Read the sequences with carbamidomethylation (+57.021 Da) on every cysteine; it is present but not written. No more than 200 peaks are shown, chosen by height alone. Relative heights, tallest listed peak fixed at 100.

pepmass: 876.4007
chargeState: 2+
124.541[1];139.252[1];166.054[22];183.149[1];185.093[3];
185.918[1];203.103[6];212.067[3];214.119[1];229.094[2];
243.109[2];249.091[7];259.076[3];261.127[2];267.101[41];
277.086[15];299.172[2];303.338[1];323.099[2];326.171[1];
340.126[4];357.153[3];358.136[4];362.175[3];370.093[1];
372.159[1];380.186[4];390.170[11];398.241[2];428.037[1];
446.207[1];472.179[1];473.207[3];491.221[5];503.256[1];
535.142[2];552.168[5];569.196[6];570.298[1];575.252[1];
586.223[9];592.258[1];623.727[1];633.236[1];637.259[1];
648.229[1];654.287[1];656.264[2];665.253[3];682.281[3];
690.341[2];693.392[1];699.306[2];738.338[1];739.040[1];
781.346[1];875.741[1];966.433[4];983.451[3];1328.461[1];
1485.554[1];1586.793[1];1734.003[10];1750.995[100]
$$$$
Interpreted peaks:
- y1, 166.054
- y2, 267.101
- y3, 380.186
- y5, 656.264
- b2, 229.094
- b3, 357.153
- b5, 586.223
- b6, 699.306
- b9, 983.451
- y2-CH4SO, 203.103
- y2-H2O, 249.091
- y3-H2O, 362.175
- y4-H2O, 491.221
- b2-NH3, 212.067
- b3-NH3, 340.126
- b5-NH3, 569.196
- b6-NH3, 682.281
- b7-NH3, 781.346
- b9-NH3, 966.433
- int. NAI, 299.172
- int. QND, 358.136
- int. IM(+15.99)E-H2O, 372.159
- int. IM(+15.99)E, 390.170
- int. IVNA, 398.241
- int. NAIM(+15.99), 446.207
- int. NQND, 472.179
- int. IM(+15.99)EL, 503.256
Top hit: NNQNDIVNAIM(+15.99)ELTM(+15.99) 98%
Formula: C70H118N20O28S2
Calculated mass: 1750.7866 Da
Precursor mass error: +0.1 ppm
Intensity explained: 46%
Bonds covered: 9 of 14
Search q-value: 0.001
Protein: NAC-A/B domain-containing protein (A0A913XP15)
Organism: Exaiptasia diaphana
Neutral mass: 1750.787 Da

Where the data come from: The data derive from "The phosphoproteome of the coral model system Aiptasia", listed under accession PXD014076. Sample organism: Exaiptasia diaphana. Sample details: material: whole anemones; extract: TiO2 phosphopeptide enrichment after high pH fractionation. Proteolytic enzyme: trypsin. These are deconvoluted peaks, so an ion of higher charge, the precursor included, can appear at its 1+ m/z.